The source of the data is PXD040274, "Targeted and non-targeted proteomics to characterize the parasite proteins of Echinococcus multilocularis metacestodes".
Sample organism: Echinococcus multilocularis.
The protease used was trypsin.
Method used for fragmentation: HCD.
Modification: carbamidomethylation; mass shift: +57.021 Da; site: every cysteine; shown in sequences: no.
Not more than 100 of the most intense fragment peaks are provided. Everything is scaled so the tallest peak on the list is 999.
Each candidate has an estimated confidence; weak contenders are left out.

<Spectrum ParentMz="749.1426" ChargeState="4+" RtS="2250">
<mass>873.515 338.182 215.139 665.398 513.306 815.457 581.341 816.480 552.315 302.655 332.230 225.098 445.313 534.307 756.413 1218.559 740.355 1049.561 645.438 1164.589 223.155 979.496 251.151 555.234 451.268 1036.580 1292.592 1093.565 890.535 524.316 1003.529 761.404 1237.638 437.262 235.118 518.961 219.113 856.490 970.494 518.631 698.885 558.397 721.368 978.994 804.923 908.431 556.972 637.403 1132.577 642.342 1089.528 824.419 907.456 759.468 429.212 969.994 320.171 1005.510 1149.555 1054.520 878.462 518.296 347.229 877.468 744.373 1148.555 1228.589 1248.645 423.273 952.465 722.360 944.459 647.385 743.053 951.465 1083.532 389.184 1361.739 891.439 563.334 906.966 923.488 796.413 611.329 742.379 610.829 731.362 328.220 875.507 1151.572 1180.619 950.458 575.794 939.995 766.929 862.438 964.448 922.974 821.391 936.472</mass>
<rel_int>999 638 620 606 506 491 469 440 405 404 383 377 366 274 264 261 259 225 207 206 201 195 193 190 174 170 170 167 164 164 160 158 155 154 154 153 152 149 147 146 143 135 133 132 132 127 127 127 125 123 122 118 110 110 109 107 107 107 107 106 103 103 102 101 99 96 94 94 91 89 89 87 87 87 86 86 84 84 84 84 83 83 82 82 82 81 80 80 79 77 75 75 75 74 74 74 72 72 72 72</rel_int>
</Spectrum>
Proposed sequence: TIISHIPDDRLIM(+15.99)SFGSGYGGNSLLGKK via the M+1 peak, 90%
Molecular formula: C132H214N36O41S
Calculated monoisotopic mass: 2991.5488 Da
Bond coverage: 19 of 27
Measured neutral mass: 2992.541 Da (M+1 peak)
Peak identities:
215.14: b(2)
223.16: internal-HI-CO
225.10: internal-SH
251.15: internal-HI
320.17: internal-ISH-H2O
328.22: b(3)
332.23: y(3)
338.18: internal-ISH
437.26: y(9)++
445.31: y(4)
451.27: internal-IISH
524.32: a(5)
534.31: b(5)-H2O
552.32: b(5)
558.40: y(5)
637.40: a(6)
645.44: y(6)
647.39: b(6)-H2O
665.40: b(6)
744.37: y(21)+++
759.47: y(7)
761.40: b(13)++
796.41: b(14)-NH3++
804.92: b(14)++
816.48: y(8)
856.49: y(9)-NH3
873.52: y(9)
877.47: b(8)
878.46: b(15)++
906.97: b(16)++
922.97: y(18)++
969.99: b(18)-H2O++
970.49: b(18)-NH3++
978.99: b(18)++
979.50: b(18)++ iso1
1036.58: y(10)
1164.59: y(22)++
1180.62: y(12)
1237.64: y(13)